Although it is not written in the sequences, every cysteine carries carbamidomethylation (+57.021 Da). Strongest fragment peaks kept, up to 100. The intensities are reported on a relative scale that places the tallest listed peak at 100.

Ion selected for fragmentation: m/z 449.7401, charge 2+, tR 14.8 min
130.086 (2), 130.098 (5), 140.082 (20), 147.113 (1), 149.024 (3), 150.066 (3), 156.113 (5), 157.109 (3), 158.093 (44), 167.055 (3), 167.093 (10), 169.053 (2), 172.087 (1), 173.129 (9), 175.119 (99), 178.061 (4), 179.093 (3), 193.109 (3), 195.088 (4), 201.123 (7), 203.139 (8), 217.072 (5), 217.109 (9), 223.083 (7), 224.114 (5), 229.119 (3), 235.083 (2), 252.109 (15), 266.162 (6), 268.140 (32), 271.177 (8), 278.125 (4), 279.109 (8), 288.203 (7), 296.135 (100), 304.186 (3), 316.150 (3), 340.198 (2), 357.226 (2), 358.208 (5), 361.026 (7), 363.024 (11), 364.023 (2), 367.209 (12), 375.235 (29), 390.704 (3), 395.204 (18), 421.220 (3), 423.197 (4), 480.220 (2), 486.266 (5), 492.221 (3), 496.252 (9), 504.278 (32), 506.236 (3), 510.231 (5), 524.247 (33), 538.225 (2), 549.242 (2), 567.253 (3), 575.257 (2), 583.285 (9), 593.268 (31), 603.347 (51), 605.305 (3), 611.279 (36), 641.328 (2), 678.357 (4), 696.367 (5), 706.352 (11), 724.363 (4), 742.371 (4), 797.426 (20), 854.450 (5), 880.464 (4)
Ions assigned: y1 +R at 175.119; y2 +L at 288.203; y3 +S at 375.235; y4 +E at 504.278; b3 +HEK at 395.204; b4 +E at 524.247; b5 +S at 611.279; b6 +L at 724.363; y1-H2O at 157.109; y1-NH3 at 158.093; y2-NH3 at 271.177; y3-H2O at 357.226; y3-NH3 at 358.208; y4-H2O at 486.266; b4-H2O at 506.236; b5-H2O at 593.268; b6-H2O at 706.352; a3 at 367.209; a4 at 496.252; a5 at 583.285; a6 at 696.367; SL-CO internal at 173.129; SL internal at 201.123
Interpretation: HEKESLR
Assignment confidence: good
Not ruled out: none found
Modified residues: none | Formula: C37H63N13O13 | Calculated mass: 897.4668 Da | Precursor mass error: -1.3 ppm | Bonds covered: 4 of 6 | From protein: Formin 1 (FMN1, A0A5F5PP37) | Position in protein: 435-441 | Organism: Equus caballus | Observed mass: 897.466 Da | Order not shown by the fragments: H1-K3

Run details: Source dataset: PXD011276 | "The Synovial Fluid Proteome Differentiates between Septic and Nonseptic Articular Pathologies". Species: Equus caballus. Sample details: material: synovial fluid; health: osteochondrosis; extract: ProteoMiner low-abundance protein enrichment, on-bead tryptic digest. Cleavage enzyme: trypsin. These spectra were measured on Q Exactive.